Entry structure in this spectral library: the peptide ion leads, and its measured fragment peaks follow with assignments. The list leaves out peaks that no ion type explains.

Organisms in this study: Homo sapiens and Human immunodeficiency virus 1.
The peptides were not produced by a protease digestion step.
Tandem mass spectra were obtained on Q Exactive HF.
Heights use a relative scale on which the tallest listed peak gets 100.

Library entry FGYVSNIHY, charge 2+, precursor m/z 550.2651
86.097 ... 17 <L/I immonium>, 110.071 ... 16 <H immonium>, 120.081 ... 93 <F immonium>,
136.076 ... 100 <Y immonium>, 177.102 ... 14 <a2>, 182.081 ... 10 <y1>,
193.097 ... 3 <int. GY-CO>, 205.097 ... 25 <b2>, 221.092 ... 3 <int. GY>,
235.144 ... 21 <int. YV-CO>, 251.150 ... 3 <int. IH>, 263.139 ... 7 <int. YV>,
301.130 ... 4 <y2-H2O>, 315.166 ... 2 <int. SNI>, 319.140 ... 39 <y2>,
320.160 ... 1 <int. GYV>, 340.165 ... 1 <a3>, 368.160 ... 23 <b3>,
414.235 ... 1 <int. VSNI>, 432.224 ... 4 <y3>, 452.225 ... 10 <int. SNIH>,
546.267 ... 4 <y4>, 615.288 ... 2 <y5-H2O>, 633.298 ... 46 <y5>,
714.356 ... 4 <y6-H2O>, 732.366 ... 24 <y6>, 895.430 ... 8 <y7>,
918.453 ... 4 <b8>, 952.451 ... 13 <y8>
Posterior probability: 99%

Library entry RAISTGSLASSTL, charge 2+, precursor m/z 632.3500
131.081 ... 4 <int. TG-CO>, 132.102 ... 23 <y1>, 159.077 ... 5 <int. TG>,
161.092 ... 4 <int. ST-CO>, 171.076 ... 8 <int. ST-H2O>, 173.128 ... 5 <int. IS-CO>,
189.087 ... 14 <int. ST>, 201.123 ... 5 <int. IS>, 215.139 ... 19 <y2-H2O>,
233.149 ... 38 <y2>, 302.171 ... 7 <y3-H2O>, 320.181 ... 5 <y3>,
341.229 ... 7 <b3>, 407.213 ... 3 <y4>, 428.262 ... 3 <b4>,
529.310 ... 3 <b5>, 586.329 ... 3 <b6>, 655.352 ... 17 <b7-H2O>,
673.362 ... 30 <b7>, 758.451 ... 12 <a8>, 768.435 ... 30 <b8-H2O>,
786.446 ... 76 <b8>, 829.489 ... 14 <a9>, 839.473 ... 7 <b9-H2O>,
857.483 ... 100 <b9>, 916.518 ... 6 <a10>, 926.504 ... 18 <b10-H2O>,
944.515 ... 50 <b10>, 1003.552 ... 8 <a11>, 1013.536 ... 21 <b11-H2O>,
1031.547 ... 22 <b11>, 1114.583 ... 10 <b12-H2O>, 1132.594 ... 4 <b12>
Posterior probability: 99%

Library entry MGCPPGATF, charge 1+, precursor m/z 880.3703
226.119 ... 1 <int. PGA>, 252.135 ... 2 <int. PPG>, 258.091 ... 2 <int. GCP>,
292.079 ... 2 <b3>, 323.172 ... 3 <int. PPGA>, 389.131 ... 6 <b4>,
424.219 ... 3 <int. PPGAT>, 474.235 ... 1 <y5-H2O>, 486.184 ... 2 <b5>,
492.246 ... 7 <y5>, 543.206 ... 5 <b6>, 571.288 ... 8 <y6-H2O>,
586.248 ... 4 <a7>, 589.298 ... 100 <y6>, 596.232 ... 3 <b7-H2O>,
614.243 ... 32 <b7>, 674.297 ... 1 <y7-H2O>, 687.296 ... 2 <a8>,
692.308 ... 5 <y7>, 697.280 ... 4 <b8-H2O>, 715.291 ... 16 <b8>,
862.360 ... 9 <precursor-H2O>
Posterior probability: 99%

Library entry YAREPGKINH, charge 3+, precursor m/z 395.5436
84.081 ... 9 <K-NH3 immonium>, 86.097 ... 6 <L/I immonium>, 110.071 ... 100 <H immonium>,
136.076 ... 60 <Y immonium>, 156.077 ... 12 <y1>, 207.113 ... 3 <a2>,
253.093 ... 1 <y2-NH3>, 270.119 ... 3 <y2>, 324.677 ... 2 <y6-NH3^2+>,
383.203 ... 3 <y3>, 389.868 ... 2 <precursor-NH3^3+>, 391.209 ... 3 <b3>,
492.256 ... 5 <a4>, 520.251 ... 8 <b4>, 568.320 ... 3 <y5>,
665.371 ... 7 <y6>, 674.325 ... 4 <b6>, 933.491 ... 2 <y8-NH3>,
1004.526 ... 4 <y9-NH3>, 1021.553 ... 7 <y9>, 1184.615 ... 12 <precursor>
Posterior probability: 99%

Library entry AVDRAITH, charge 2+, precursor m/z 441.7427
72.081 ... 18 <V immonium>, 74.060 ... 3 <T immonium>, 86.096 ... 28 <L/I immonium>,
110.071 ... 51 <H immonium>, 112.087 ... 2 <R-NH3 immonium>, 143.118 ... 21 <a2>,
156.077 ... 100 <y1>, 171.113 ... 7 <b2>, 239.114 ... 12 <y2-H2O>,
257.125 ... 21 <y2>, 370.209 ... 1 <y3>, 485.283 ... 1 <a5>,
513.278 ... 6 <b5>, 597.347 ... 9 <y5>, 598.367 ... 10 <a6>,
626.362 ... 15 <b6>, 695.346 ... 1 <y6-NH3>, 699.414 ... 4 <a7>,
709.399 ... 9 <b7-H2O>, 712.374 ... 5 <y6>, 727.410 ... 13 <b7>,
811.441 ... 5 <y7>, 882.479 ... 100 <precursor>
Posterior probability: 99%

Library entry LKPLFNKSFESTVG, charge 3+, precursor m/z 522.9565
120.081 ... 89 <F immonium>, 175.108 ... 45 <y2>, 225.160 ... 9 <b2-NH3>,
242.186 ... 100 <b2>, 339.239 ... 19 <b3>, 358.213 ... 10 <int. PLF>,
364.150 ... 6 <int. SFE>, 435.297 ... 5 <b4-NH3>, 472.255 ... 12 <int. PLFN>,
571.396 ... 5 <a5>, 582.366 ... 6 <b5-NH3>, 599.391 ... 6 <b5>,
600.350 ... 14 <int. PLFNK>, 687.382 ... 5 <int. PLFNKS>, 1075.630 ... 7 <b9>,
1176.676 ... 7 <a10>, 1204.673 ... 25 <b10>, 1273.692 ... 10 <b11-H2O>,
1291.703 ... 10 <b11>, 1364.756 ... 6 <a12>, 1374.740 ... 36 <b12-H2O>,
1392.751 ... 19 <b12>
Posterior probability: 98%